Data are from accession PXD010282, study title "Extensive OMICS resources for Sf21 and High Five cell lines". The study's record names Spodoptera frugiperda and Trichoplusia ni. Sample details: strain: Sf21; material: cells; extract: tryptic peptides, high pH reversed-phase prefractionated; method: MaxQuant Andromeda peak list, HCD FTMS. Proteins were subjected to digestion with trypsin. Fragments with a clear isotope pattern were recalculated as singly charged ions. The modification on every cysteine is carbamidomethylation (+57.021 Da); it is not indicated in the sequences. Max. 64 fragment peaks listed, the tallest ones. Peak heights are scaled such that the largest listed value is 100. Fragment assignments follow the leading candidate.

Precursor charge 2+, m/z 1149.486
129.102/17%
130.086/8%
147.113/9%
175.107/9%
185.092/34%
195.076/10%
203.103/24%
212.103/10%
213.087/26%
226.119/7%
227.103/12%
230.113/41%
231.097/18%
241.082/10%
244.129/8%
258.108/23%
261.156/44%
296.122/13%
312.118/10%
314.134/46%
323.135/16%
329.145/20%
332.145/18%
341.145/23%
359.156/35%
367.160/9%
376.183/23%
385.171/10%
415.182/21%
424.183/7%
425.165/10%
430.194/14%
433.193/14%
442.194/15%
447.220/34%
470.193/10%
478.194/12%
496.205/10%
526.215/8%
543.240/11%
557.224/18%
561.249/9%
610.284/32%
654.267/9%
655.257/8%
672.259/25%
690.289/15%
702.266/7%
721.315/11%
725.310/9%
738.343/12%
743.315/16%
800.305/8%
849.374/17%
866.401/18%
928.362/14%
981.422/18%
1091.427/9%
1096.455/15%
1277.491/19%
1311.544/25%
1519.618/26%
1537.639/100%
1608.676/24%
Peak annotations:
y1	147.113
y2	261.156
y3	376.183
y4	447.220
y5	610.284
y6	738.343
y7	866.401
y8	981.422
y9	1096.455
y11	1311.544
y13	1537.639
y14	1608.676
b2	203.103
b3	332.145
b4	433.193
b5	561.249
b6	690.289
y1-H2O	129.102
y1-NH3	130.086
y2-NH3	244.129
y3-NH3	359.156
y4-NH3	430.194
y6-NH3	721.315
y7-NH3	849.374
y13-H2O	1519.618
b2-H2O	185.092
b3-H2O	314.134
b4-H2O	415.182
b5-H2O	543.240
b7-H2O	743.315
a2	175.107
internal-TQ-H2O	212.103
internal-TE-H2O	213.087
internal-PE	227.103
internal-TQ	230.113
internal-TE	231.097
internal-QE	258.108
internal-QEA	329.145
internal-APES	385.171
internal-PESQ	442.194
internal-QYAD	478.194
internal-PESQD	557.224
Possible peptides:
* TTETQEAPESQDDQQYADNK (very strong)
Chemical formula: C92H140N26O43 | Calculated monoisotopic mass: 2296.9568 Da | Backbone bonds with an ion: 16 of 19 | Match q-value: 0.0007 | Precursor neutral mass: 2296.957 Da | Order not shown by the fragments: P8-E9, S10-Q11